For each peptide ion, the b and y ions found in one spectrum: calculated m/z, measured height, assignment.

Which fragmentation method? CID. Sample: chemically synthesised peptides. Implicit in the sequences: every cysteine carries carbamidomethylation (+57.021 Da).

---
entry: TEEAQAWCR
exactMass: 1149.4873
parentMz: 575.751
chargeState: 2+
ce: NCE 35
msms:
  175.119: 8  # y1
  231.098: 40  # b2
  335.150: 44  # y2
  360.140: 23  # b3
  396.185: 1  # y6^2+
  431.177: 24  # b4
  460.706: 13  # y7^2+
  521.229: 74  # y3
  525.227: 5  # y8^2+
  559.236: 28  # b5
  592.266: 85  # y4
  630.273: 28  # b6
  720.325: 63  # y5
  791.362: 56  # y6
  816.352: 18  # b7
  920.404: 100  # y7
  976.383: 20  # b8

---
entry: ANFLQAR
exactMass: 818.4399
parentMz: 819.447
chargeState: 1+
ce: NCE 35
msms:
  246.156: 7  # y2
  333.156: 100  # b3
  374.215: 8  # y3
  446.240: 40  # b4
  487.299: 20  # y4
  574.298: 34  # b5
  634.367: 33  # y5
  645.336: 27  # b6
  748.410: 10  # y6

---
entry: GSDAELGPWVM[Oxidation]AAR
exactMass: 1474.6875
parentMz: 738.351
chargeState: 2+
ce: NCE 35
msms:
  260.088: 1  # b3
  317.193: 3  # y3
  331.125: 3  # b4
  423.718: 1  # y7^2+
  460.167: 10  # b5
  464.229: 11  # y4
  508.771: 2  # y9^2+
  563.297: 6  # y5
  573.251: 30  # b6
  608.811: 4  # y11^2+
  630.273: 24  # b7
  666.324: 5  # y12^2+
  709.840: 4  # y13^2+
  727.326: 1  # b8
  749.376: 2  # y6
  846.429: 59  # y7
  903.451: 100  # y8
  913.405: 4  # b9
  1012.473: 9  # b10
  1016.535: 31  # y9
  1145.577: 7  # y10
  1159.509: 3  # b11
  1230.546: 2  # b12
  1301.583: 4  # b13

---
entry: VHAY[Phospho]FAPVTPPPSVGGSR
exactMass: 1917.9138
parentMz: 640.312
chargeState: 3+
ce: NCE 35
msms:
  330.177: 2  # y7^2+
  376.194: 1  # y4
  378.704: 8  # y8^2+
  427.230: 100  # y9^2+
  433.683: 4  # b7^2+
  477.754: 29  # y10^2+
  483.218: 8  # b8^2+
  533.742: 38  # b9^2+
  575.814: 5  # y12^2+
  582.268: 2  # b10^2+
  630.794: 1  # b11^2+
  659.347: 5  # y7
  722.837: 1  # b13^2+
  756.400: 15  # y8
  769.307: 11  # b6
  853.453: 29  # y9
  954.500: 5  # y10
  965.428: 12  # b8
  1066.476: 28  # b9

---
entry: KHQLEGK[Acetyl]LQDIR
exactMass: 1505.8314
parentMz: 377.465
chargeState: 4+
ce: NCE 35
msms:
  175.119: 4  # y1
  202.119: 1  # y3^2+
  254.156: 1  # b4^2+
  266.161: 5  # b2
  288.203: 29  # y2
  322.690: 4  # y5^2+
  326.191: 9  # b8^3+
  334.186: 2  # y8^3+
  347.188: 4  # b6^2+
  368.877: 80  # b9^3+
  371.880: 3  # y9^3+
  403.230: 61  # y3
  407.743: 11  # y6^2+
  414.566: 3  # y10^3+
  432.240: 100  # b7^2+
  436.253: 4  # y7^2+
  444.914: 2  # b11^3+
  460.253: 2  # y11^3+
  488.782: 30  # b8^2+
  500.775: 3  # y8^2+
  531.289: 18  # y4
  552.812: 3  # b9^2+
  610.325: 2  # b10^2+
  644.373: 1  # y5
  693.368: 2  # b6

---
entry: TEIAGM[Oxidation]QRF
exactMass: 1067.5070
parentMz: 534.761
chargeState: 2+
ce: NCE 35
msms:
  166.086: 9  # y1
  231.098: 74  # b2
  299.144: 5  # y4^2+
  322.187: 10  # y2
  327.655: 2  # y5^2+
  344.182: 42  # b3
  363.174: 3  # y6^2+
  415.219: 29  # b4
  419.716: 92  # y7^2+
  450.246: 12  # y3
  452.221: 54  # b8^2+
  472.240: 4  # b5
  484.237: 5  # y8^2+
  597.281: 7  # y4
  619.276: 4  # b6
  654.303: 76  # y5
  725.340: 100  # y6
  747.334: 5  # b7
  838.424: 74  # y7
  903.435: 4  # b8

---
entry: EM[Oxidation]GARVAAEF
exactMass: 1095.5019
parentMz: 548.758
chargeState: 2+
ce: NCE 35
msms:
  166.086: 9  # y1
  277.085: 14  # b2
  295.129: 7  # y2
  366.166: 13  # y3
  401.697: 100  # b8^2+
  405.144: 1  # b4
  410.719: 2  # y8^2+
  437.203: 3  # y4
  466.219: 69  # b9^2+
  484.237: 5  # y9^2+
  536.271: 6  # y5
  660.313: 5  # b6
  692.373: 3  # y6
  731.350: 6  # b7
  802.388: 8  # b8
  820.431: 5  # y8
  931.430: 11  # b9

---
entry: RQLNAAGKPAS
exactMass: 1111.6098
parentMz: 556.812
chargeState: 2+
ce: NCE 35
msms:
  274.140: 34  # y3
  398.251: 1  # b3
  420.246: 5  # b8^2+
  459.256: 3  # y5
  468.772: 14  # b9^2+
  478.762: 19  # y10^2+
  504.291: 22  # b10^2+
  512.294: 7  # b4
  530.293: 6  # y6
  583.331: 8  # b5
  654.368: 15  # b6
  711.390: 22  # b7
  839.485: 100  # b8
  956.516: 1  # y10